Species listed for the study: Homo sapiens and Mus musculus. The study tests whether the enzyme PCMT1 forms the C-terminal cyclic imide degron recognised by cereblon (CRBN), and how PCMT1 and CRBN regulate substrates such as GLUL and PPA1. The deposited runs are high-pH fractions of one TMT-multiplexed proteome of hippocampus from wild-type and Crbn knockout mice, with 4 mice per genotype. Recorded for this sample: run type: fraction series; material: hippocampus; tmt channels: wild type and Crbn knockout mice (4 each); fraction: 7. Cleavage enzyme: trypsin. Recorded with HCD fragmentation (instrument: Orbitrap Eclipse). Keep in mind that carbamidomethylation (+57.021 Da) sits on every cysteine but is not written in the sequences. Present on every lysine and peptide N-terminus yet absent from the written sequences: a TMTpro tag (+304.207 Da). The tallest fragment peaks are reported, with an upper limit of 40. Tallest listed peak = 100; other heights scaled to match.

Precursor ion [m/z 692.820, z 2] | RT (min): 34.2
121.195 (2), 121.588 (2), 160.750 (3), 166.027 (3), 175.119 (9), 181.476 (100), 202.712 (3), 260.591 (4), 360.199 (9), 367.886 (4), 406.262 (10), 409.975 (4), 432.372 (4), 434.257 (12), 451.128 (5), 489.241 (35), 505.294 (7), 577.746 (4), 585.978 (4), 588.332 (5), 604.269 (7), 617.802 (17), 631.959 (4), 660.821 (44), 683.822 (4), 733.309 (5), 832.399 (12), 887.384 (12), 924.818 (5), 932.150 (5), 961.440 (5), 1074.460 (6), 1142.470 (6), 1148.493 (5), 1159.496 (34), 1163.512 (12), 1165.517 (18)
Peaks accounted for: 175.119 y1, 360.199 y3, 489.241 y4, 604.269 y5, 733.309 y6, 434.257 b1, 505.294 b2, 887.384 y8-CH4SO, 588.332 b3-CH4SO, 832.399 b5-CH4SO, 961.440 b6-CH4SO, 406.262 a1, 660.821 p-CH4SO(2+)
Assignment: EAM[Oxidation]EDEANR
Estimated probability: 99%
PTMs: oxidation on M3
Chemical formula: C48[13C]7H90N14[15N]2O23S
Theoretical neutral mass: 1383.6261 Da
Bonds covered: 7 of 8
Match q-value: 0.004
Order not fixed by the main ion series: A7-N8